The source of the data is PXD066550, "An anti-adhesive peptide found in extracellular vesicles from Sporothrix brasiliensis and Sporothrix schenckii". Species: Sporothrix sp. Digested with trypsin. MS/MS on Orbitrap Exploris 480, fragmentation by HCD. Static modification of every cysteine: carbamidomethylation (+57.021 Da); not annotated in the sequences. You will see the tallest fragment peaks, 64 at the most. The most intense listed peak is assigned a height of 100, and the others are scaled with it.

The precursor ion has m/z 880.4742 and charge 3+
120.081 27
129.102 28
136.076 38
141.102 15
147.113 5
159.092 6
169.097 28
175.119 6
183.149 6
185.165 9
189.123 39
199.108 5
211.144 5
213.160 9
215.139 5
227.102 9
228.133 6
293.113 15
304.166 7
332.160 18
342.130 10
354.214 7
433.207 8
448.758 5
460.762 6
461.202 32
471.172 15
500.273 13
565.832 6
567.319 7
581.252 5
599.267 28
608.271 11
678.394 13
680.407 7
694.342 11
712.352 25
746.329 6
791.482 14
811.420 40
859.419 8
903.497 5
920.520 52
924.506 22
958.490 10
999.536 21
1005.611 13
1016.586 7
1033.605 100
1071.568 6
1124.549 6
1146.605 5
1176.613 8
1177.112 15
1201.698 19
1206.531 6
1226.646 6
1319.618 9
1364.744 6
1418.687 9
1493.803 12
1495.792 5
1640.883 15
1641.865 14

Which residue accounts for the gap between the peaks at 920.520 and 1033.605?
With a residue mass of 113.084, leucine or isoleucine (L/I) matches the gap of 113.085.

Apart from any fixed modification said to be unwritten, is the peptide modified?
Nope.

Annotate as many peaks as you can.
189.123 (y2 +IG), 999.536 (y9), 500.273 (y9^2), 1146.605 (y10 +F), 354.214 (b4), 678.394 (b7 +PLN), 791.482 (b8 +L), 920.520 (b9 +E), 460.762 (b9^2), 1033.605 (b10 +I), 565.832 (b11^2 +P), 1201.698 (b12 +A), 1493.803 (b14 +YE), 1640.883 (b15 +F), 1176.613 (b21^2), 169.097 (b2-NH3), 903.497 (b9-NH3), 1016.586 (b10-NH3), 1005.611 (a10), 183.149 (internal-PL-CO), 185.165 (internal-LV-CO), 199.108 (internal-PE-CO), 211.144 (internal-PL), 213.160 (internal-LV), 227.102 (internal-PE), 228.133 (internal-LN), 293.113 (internal-YE), 332.160 (internal-PAY), 342.130 (internal-PED), 461.202 (internal-PAYE), 471.172 (internal-PEDE), 567.319 (internal-PLNLE), 599.267 (internal-PEDEK), 608.271 (internal-PAYEF), 712.352 (internal-PEDEKL), 120.081 (immonium F), 136.076 (immonium Y), 1177.112 (b21^2 isotope)

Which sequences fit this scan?
  KGPAPLNLEIPAYEFPEDEKLVIG - 99%